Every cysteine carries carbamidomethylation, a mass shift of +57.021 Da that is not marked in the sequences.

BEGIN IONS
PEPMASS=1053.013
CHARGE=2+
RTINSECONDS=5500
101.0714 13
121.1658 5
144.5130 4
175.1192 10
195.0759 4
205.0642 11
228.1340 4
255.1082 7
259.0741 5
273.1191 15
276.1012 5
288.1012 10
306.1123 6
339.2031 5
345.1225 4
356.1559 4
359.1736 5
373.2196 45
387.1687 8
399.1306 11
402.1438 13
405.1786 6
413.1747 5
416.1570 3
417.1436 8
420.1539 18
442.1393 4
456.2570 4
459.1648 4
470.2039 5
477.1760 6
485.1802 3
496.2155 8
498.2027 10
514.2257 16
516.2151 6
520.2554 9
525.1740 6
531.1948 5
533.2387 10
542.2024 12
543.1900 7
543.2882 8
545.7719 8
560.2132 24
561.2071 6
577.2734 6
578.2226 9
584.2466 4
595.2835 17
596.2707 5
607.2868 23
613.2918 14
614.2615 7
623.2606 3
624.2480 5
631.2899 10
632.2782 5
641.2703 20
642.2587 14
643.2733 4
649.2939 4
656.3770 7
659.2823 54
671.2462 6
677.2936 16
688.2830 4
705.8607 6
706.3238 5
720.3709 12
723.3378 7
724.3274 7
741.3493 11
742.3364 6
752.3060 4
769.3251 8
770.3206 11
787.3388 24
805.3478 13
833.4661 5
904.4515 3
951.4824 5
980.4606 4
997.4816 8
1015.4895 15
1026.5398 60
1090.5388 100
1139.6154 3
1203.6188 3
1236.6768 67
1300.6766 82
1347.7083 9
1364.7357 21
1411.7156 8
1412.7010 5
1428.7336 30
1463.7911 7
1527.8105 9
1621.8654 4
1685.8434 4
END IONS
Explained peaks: {"175.1192": "y1", "373.2196": "y3", "520.2554": "y4", "607.2868": "y5", "720.3709": "y6", "1090.5388": "y9", "545.7719": "y9++", "1203.6188": "y10", "1300.6766": "y11", "1428.7336": "y12", "1527.8105": "y13", "273.1191": "b3", "420.1539": "b4", "477.1760": "b5", "578.2226": "b6", "677.2936": "b7", "805.3478": "b8", "1015.4895": "b10", "456.2570": "y4-CH4SO", "543.2882": "y5-CH4SO", "656.3770": "y6-CH4SO", "1026.5398": "y9-CH4SO", "1236.6768": "y11-CH4SO", "1364.7357": "y12-CH4SO", "1411.7156": "y12-NH3", "705.8607": "y12-H2O++", "1621.8654": "y15-CH4SO", "255.1082": "b3-H2O", "356.1559": "b4-CH4SO", "402.1438": "b4-H2O", "413.1747": "b5-CH4SO", "459.1648": "b5-H2O", "514.2257": "b6-CH4SO", "560.2132": "b6-H2O", "613.2918": "b7-CH4SO", "659.2823": "b7-H2O", "741.3493": "b8-CH4SO", "787.3388": "b8-H2O", "997.4816": "b10-H2O", "649.2939": "a7", "205.0642": "internal M(ox)G", "228.1340": "internal VQ", "276.1012": "internal QM(ox)", "288.1012": "internal M(ox)GT-H2O", "306.1123": "internal M(ox)GT", "339.2031": "internal QPI", "405.1786": "internal M(ox)GTV", "101.0714": "imm(Q)"}
Plausible peptides:
  GSQM(ox)GTVQPIPCLLSM(ox)PTR | 0.99
Modifications: oxidation on M4 and oxidation on M16; Monoisotopic mass: 2104.0115 Da; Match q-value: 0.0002; Source protein: Constitutive coactivator of PPAR-gamma-like protein 1 (FAM120A, Q9NZB2); Position in protein: 520-538; Protein's organism: Homo sapiens; Measured neutral mass: 2104.011 Da; Stretches of unproven order: G1-Q3, P11-L13, P17-T18

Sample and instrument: Biological source: Homo sapiens. Sample conditions: material: induced regulatory CD4+ T cells; treatment: UV crosslinking; extract: oligo-dT RNA interactome capture eluate, RNase treated. The digest was prepared with trypsin. Which instrument and fragmentation? Q Exactive HF and HCD.